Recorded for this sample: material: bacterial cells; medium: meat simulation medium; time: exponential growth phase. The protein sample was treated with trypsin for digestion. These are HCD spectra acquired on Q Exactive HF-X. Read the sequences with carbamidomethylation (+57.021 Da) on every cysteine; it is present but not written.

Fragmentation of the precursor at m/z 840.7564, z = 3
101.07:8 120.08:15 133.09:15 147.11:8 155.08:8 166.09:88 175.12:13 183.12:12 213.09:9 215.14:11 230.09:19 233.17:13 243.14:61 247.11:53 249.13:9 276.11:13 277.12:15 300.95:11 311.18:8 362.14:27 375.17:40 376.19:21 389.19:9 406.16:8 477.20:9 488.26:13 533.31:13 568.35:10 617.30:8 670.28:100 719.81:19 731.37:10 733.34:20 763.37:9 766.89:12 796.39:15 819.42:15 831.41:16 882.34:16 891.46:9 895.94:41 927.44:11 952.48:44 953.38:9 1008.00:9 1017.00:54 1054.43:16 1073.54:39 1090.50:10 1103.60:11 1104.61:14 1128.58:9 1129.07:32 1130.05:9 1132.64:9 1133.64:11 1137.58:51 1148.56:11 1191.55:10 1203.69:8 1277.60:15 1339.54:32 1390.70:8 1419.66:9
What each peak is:
  175.12 y1
  533.31 y5
  763.37 y7
  891.46 y8
  1148.56 y10
  1277.60 y11
  1390.70 y12
  731.37 y13²⁺
  766.89 y14²⁺
  831.41 y15²⁺
  895.94 y16²⁺
  952.48 y17²⁺
  1017.00 y18²⁺
  1073.54 y19²⁺
  1137.58 y20²⁺
  247.11 b2
  375.17 b3
  488.26 b4
  617.30 b5
  1008.00 y18-H2O²⁺
  1129.07 y20-NH3²⁺
  183.12 b2-CH4SO
  311.18 b3-CH4SO
  819.42 p-CH4SO³⁺
  389.19 int M[Oxidation]QL
  101.07 imm Q
First choice: VM[Oxidation]QLEIEEAALEQEKDDVSATR
Match probability: 99%
Chemical formula: C104H174N28O42S | Precursor error: +16.4 ppm | Intensity explained: 44% | Source protein: Chaperone protein ClpB (clpB, A0A2X0QM83) | Position in protein: 418-439 | Organism: Brochothrix thermosphacta | Observed mass: 2519.247 Da | Order not shown by the fragments: V1-M2, Q13-E14, V18-T21